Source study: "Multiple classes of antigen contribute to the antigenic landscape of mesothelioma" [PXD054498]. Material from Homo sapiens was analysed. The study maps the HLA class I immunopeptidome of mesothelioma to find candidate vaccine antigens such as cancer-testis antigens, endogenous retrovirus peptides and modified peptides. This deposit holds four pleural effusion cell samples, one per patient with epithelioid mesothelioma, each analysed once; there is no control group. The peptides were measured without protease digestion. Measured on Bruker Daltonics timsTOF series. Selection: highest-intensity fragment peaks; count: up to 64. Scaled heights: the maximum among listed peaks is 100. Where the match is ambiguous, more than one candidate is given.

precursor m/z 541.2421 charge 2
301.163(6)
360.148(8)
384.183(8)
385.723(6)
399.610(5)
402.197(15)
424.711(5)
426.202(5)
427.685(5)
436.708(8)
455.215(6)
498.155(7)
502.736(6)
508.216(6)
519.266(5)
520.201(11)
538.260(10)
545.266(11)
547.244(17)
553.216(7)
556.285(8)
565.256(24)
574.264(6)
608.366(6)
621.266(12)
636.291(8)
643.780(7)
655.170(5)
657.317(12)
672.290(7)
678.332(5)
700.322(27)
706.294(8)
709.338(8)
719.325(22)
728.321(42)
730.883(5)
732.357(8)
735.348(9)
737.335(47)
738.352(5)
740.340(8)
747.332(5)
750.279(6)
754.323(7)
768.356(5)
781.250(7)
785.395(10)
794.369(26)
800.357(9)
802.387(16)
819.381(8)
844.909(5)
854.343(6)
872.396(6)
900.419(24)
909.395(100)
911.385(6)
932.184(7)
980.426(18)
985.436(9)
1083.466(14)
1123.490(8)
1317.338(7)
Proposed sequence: TADGKTYYY
Certainty: 95%
Modified residues: none; Share of listed intensity explained: 37%; From protein: Transcription elongation regulator 1 (TCERG1, O14776); Position in protein: 440-448; Species: Homo sapiens
Assignments:
  508.216 y3 +YYY
  794.369 y6 +GKT
  909.395 y7 +D
  455.215 y7(2+)
  980.426 y8 +A
  574.264 b6
  737.335 b7 +Y
  900.419 b8 +Y
  556.285 b6-18
  719.325 b7-18
  402.197 internal DGKT